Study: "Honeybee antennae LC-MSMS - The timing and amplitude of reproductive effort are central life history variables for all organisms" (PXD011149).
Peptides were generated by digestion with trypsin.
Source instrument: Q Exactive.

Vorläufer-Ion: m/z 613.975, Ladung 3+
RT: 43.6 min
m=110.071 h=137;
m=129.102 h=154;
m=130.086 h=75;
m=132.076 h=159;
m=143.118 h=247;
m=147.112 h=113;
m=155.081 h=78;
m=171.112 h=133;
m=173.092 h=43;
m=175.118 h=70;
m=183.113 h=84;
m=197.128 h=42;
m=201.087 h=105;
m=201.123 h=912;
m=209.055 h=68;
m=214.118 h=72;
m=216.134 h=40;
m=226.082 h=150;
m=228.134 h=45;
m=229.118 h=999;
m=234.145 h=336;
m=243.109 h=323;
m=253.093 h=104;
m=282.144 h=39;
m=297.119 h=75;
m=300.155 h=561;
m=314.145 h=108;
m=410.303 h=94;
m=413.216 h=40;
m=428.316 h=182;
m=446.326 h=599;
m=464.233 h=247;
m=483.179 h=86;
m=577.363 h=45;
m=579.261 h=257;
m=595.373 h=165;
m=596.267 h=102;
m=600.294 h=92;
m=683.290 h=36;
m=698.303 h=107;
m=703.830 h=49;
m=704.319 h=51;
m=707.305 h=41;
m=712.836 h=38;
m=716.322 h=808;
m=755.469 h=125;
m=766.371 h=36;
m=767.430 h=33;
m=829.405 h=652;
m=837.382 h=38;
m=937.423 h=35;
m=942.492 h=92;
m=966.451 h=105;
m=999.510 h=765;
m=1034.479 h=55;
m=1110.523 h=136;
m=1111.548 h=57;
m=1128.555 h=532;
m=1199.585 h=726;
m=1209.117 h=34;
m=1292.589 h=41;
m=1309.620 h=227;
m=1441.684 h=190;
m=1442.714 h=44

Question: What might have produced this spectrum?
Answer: VEAVNQAEGIIHDTESK, 0.99

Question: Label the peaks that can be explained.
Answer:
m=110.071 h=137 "immonium H";
m=129.102 h=154 "y(1)-18";
m=130.086 h=75 "y(1)-17";
m=132.076 h=159 "n/a";
m=143.118 h=247 "internal-AV-28";
m=147.112 h=113 "y(1)";
m=155.081 h=78 "n/a";
m=171.112 h=133 "internal-AV";
m=173.092 h=43 "y(3)-18^2+";
m=175.118 h=70 "n/a";
m=183.113 h=84 "n/a";
m=197.128 h=42 "n/a";
m=201.087 h=105 "internal-EA";
m=201.123 h=912 "a(2)";
m=209.055 h=68 "n/a";
m=214.118 h=72 "internal-VN";
m=216.134 h=40 "y(2)-18";
m=226.082 h=150 "n/a";
m=228.134 h=45 "n/a";
m=229.118 h=999 "b(2)";
m=234.145 h=336 "y(2)";
m=243.109 h=323 "internal-NQ";
m=253.093 h=104 "internal-HD";
m=282.144 h=39 "b(3)-18";
m=297.119 h=75 "n/a";
m=300.155 h=561 "b(3)";
m=314.145 h=108 "internal-NQA";
m=410.303 h=94 "n/a";
m=413.216 h=40 "internal-AVNQ";
m=428.316 h=182 "n/a";
m=446.326 h=599 "n/a";
m=464.233 h=247 "y(4)";
m=483.179 h=86 "internal-HDTE";
m=577.363 h=45 "n/a";
m=579.261 h=257 "y(5)";
m=595.373 h=165 "n/a";
m=596.267 h=102 "n/a";
m=600.294 h=92 "y(11)^2+";
m=683.290 h=36 "n/a";
m=698.303 h=107 "y(6)-18";
m=703.830 h=49 "n/a";
m=704.319 h=51 "n/a";
m=707.305 h=41 "n/a";
m=712.836 h=38 "y(13)-17^2+";
m=716.322 h=808 "y(6)";
m=755.469 h=125 "n/a";
m=766.371 h=36 "n/a";
m=767.430 h=33 "n/a";
m=829.405 h=652 "y(7)";
m=837.382 h=38 "n/a";
m=937.423 h=35 "n/a";
m=942.492 h=92 "y(8)";
m=966.451 h=105 "n/a";
m=999.510 h=765 "y(9)";
m=1034.479 h=55 "n/a";
m=1110.523 h=136 "y(10)-18";
m=1111.548 h=57 "n/a";
m=1128.555 h=532 "y(10)";
m=1199.585 h=726 "y(11)";
m=1209.117 h=34 "n/a";
m=1292.589 h=41 "n/a";
m=1309.620 h=227 "y(12)-18";
m=1441.684 h=190 "y(13)";
m=1442.714 h=44 "n/a"

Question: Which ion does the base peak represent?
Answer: Identity of m/z 229.118: b(2) - the first 2 residues (VE), charge 1+.

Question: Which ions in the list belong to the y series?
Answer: y1, y2, y4, y5, y6, y7, y8, y9, y10, y11 and y13.